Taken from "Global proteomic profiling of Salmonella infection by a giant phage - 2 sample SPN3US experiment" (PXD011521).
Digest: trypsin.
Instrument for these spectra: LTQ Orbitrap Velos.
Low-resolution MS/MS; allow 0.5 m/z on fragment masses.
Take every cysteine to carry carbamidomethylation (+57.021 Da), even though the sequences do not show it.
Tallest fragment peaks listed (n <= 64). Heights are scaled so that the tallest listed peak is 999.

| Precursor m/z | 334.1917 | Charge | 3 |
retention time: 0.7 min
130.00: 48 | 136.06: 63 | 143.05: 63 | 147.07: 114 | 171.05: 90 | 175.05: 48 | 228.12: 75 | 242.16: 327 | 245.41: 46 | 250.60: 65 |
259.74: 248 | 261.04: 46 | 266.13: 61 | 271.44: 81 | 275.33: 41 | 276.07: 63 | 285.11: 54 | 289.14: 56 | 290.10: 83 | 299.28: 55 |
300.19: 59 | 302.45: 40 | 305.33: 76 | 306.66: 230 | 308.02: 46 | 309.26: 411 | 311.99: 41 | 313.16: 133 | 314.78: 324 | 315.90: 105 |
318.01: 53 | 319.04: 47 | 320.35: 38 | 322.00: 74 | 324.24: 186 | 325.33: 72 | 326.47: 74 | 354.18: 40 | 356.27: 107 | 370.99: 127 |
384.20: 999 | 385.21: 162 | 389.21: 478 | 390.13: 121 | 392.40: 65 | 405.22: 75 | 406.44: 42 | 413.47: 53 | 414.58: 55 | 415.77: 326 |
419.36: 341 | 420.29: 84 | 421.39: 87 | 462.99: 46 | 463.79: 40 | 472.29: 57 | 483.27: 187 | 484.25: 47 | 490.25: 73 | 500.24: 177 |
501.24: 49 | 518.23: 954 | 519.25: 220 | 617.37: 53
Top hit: AVAAAVEELK
Certainty: 0.99
Modifications: none
Mass error: -6.8 ppm
Explained intensity: 61%
Backbone bonds with an ion: 6 of 9
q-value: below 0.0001
Neutral mass: 999.553 Da
Identified fragments:
a2: 143.05
y1: 147.07
b2: 171.05
b3 or b6++: 242.16
y4++: 259.74
b7++: 306.66
y5++: 309.26
b4: 313.16
b5: 384.20
b5 isotope: 385.21
y3: 389.21
y3 isotope: 390.13
y8++: 415.77
b6: 483.27
b6 isotope: 484.25
y4-H2O: 500.24
y4: 518.23
y4 isotope: 519.25
y5: 617.37